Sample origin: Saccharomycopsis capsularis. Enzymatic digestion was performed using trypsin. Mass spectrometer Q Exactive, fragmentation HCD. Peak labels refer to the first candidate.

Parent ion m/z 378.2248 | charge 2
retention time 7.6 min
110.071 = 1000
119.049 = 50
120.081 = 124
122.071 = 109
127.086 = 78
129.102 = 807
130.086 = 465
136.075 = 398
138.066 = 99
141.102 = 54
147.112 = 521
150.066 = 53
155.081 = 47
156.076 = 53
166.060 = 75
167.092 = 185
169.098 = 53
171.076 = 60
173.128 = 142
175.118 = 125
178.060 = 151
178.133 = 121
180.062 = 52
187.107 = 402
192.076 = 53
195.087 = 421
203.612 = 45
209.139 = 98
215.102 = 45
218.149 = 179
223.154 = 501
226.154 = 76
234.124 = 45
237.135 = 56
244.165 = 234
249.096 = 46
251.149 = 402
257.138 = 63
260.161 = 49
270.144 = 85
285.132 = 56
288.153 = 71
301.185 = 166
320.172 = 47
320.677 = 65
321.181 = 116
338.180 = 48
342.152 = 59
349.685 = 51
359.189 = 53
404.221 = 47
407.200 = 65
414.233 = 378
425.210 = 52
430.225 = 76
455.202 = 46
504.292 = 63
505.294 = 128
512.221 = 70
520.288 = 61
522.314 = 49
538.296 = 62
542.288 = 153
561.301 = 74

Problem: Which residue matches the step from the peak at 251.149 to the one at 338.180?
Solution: The separation is 87.031, consistent with serine (S) at residue mass 87.032.

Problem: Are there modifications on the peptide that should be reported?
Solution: No, nothing to report.

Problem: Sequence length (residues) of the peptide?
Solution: 7 residues long.

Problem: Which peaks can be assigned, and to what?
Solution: 147.112 = y1+ +K | 218.149 = y2+ +A | 505.294 = y5+ +SSL | 251.149 = b2+ +HI | 338.180 = b3+ +S | 425.210 = b4+ +S | 538.296 = b5+ +L | 129.102 = y1-H2O+ | 130.086 = y1-NH3+ | 320.172 = b3-H2O+ | 407.200 = b4-H2O+ | 520.288 = b5-H2O+ | 223.154 = a2+ | 270.144 = int ISS-H2O | 288.153 = int ISS | 359.189 = int SSLA | 110.071 = imm(H)

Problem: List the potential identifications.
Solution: HISSLAK - 0.95